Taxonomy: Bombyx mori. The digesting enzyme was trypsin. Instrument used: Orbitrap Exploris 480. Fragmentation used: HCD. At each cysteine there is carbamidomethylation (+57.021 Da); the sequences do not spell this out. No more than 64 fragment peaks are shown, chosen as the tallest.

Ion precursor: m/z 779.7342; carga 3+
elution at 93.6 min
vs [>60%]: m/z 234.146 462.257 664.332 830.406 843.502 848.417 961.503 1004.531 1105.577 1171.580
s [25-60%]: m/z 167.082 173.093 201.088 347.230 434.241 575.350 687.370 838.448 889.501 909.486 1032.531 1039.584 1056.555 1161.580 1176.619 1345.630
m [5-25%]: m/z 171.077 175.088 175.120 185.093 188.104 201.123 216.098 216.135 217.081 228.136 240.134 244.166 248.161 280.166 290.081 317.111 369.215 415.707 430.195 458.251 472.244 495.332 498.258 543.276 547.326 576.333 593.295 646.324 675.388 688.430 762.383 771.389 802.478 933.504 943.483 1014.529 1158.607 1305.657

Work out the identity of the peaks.
234.146 is y2; 347.230 is y3; 462.257 is y4; 688.430 is y6; 889.501 is y8; 1004.531 is y9; 1105.577 is y10; 1176.619 is y11; 1305.657 is y12; 173.093 is b3++; 593.295 is b5; 664.332 is b6; 848.417 is b8; 961.503 is b9; 1032.531 is b10; 1161.580 is b11; 216.135 is y2-H2O; 1158.607 is y11-H2O; 646.324 is b6-H2O; 830.406 is b8-H2O; 415.707 is b8-H2O++; 943.483 is b9-H2O; 1014.529 is b10-H2O; 933.504 is a9; 167.082 is internal PS-H2O; 185.093 is internal PS; 201.088 is internal AE; 201.123 is internal SI; 217.081 is internal TD; 228.136 is internal NL; 317.111 is internal DSN; 369.215 is internal APSI; 430.195 is internal DSNL; 498.258 is internal PSIAE

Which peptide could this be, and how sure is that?
KTDTFAPSIAEATDSNLIDISK
Certainty: confident

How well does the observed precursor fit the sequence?
Compared with the calculated m/z (779.7322), the error amounts to +2.6 ppm.

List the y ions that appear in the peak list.
y2, y3, y4, y6, y8, y9, y10, y11 and y12.